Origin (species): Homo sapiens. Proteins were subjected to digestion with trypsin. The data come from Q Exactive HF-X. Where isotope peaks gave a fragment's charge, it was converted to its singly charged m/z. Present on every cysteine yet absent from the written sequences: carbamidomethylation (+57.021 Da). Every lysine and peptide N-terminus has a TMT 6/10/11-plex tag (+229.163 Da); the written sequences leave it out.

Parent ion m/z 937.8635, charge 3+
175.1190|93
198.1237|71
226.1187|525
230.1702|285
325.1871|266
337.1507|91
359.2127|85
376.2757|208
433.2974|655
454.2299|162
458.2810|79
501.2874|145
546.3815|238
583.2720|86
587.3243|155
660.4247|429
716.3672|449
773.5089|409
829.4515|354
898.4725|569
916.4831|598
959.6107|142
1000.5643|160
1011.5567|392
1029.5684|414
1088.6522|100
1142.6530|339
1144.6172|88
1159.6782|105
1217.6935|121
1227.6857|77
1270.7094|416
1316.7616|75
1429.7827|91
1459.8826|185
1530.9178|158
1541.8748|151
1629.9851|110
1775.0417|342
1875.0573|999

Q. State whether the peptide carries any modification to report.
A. Negative.

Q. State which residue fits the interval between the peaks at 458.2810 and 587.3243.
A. A gap of 129.0433 fits glutamate (E), residue mass 129.0426.

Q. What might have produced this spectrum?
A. EVEEISLLQPQVEESVLNLGK
Confidence: 99%
Runners-up: -

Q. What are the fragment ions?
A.
y1+: 376.2757
y2+: 433.2974
y3+: 546.3815
y4+: 660.4247
y5+: 773.5089
y7+: 959.6107
y8+: 1088.6522
y9+: 1217.6935
y10+: 1316.7616
y12+: 1541.8748
b1+: 359.2127
b2+: 458.2810
b3+: 587.3243
b4+: 716.3672
b5+: 829.4515
b6+: 916.4831
b7+: 1029.5684
b8+: 1142.6530
b9+: 1270.7094
b6-H2O+: 898.4725
b7-H2O+: 1011.5567
internal QP-CO: 198.1237
internal QP: 226.1187
internal PQV: 325.1871
internal PQVE: 454.2299
internal PQVEE: 583.2720
whole tag: 230.1702

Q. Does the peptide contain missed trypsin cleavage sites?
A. No site was missed.

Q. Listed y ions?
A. y1, y2, y3, y4, y5, y7, y8, y9, y10 and y12.